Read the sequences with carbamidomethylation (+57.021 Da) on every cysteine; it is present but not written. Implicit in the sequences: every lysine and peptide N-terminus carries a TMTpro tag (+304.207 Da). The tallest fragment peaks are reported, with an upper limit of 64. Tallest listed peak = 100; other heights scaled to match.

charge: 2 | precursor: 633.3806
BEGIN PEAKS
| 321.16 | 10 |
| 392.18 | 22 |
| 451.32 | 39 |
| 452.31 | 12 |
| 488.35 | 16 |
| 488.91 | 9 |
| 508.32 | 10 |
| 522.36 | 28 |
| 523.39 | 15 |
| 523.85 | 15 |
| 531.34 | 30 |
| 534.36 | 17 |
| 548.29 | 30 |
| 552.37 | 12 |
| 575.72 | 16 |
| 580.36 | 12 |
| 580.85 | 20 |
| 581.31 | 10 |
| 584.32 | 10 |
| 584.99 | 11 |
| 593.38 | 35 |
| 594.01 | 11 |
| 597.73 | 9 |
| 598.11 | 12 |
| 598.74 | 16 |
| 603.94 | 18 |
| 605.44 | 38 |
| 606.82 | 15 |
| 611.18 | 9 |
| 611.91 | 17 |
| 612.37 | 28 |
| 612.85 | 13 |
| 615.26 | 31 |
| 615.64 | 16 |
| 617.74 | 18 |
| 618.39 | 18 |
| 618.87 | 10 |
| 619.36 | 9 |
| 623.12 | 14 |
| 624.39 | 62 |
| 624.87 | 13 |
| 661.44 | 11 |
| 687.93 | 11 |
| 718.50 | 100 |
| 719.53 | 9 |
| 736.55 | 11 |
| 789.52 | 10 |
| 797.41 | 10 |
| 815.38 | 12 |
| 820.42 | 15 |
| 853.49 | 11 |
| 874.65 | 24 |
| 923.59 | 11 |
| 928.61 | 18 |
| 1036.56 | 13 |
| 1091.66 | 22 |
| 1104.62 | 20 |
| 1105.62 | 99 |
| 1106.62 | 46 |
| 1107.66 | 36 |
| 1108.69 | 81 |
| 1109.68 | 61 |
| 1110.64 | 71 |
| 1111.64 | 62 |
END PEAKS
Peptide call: SAAALPLYR
Posterior probability: 99%
Other possibilities: none found
PTMs: only the fixed ones
Molecular formula: C52[13C]7H97N13[15N]2O15
Calculated monoisotopic mass: 1264.7464 Da
Precursor error: +0.2 ppm
Explained intensity: 27%
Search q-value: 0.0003
Precursor neutral mass: 1264.747 Da
Residues whose order the peaks leave open: none
Fragment annotation: 451.32 [y(3)], 548.29 [y(4)], 661.44 [y(5)], 874.65 [y(8)], 392.18 [b(1)], 534.36 [b(3)], 605.44 [b(4)], 718.50 [b(5)], 928.61 [b(7)], 1091.66 [b(8)], 321.16 [y(2)-NH3], 624.39 [p-H2O^2], 452.31 [y(3) M+1], 719.53 [b(5) M+1]

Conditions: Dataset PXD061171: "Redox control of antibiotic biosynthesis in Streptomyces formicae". The biological material was derived from Streptomyces formicae. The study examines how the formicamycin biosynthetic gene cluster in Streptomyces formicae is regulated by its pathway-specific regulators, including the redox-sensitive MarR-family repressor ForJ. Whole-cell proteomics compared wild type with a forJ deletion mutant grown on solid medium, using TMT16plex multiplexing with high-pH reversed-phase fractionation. Recorded for this sample: material: whole-cell biomass; medium: SFM agar; time: 5 days growth. Cleavage enzyme: trypsin. Spectra were recorded on Orbitrap Eclipse using CID fragmentation. Expect fragment mass errors of up to 0.5 m/z.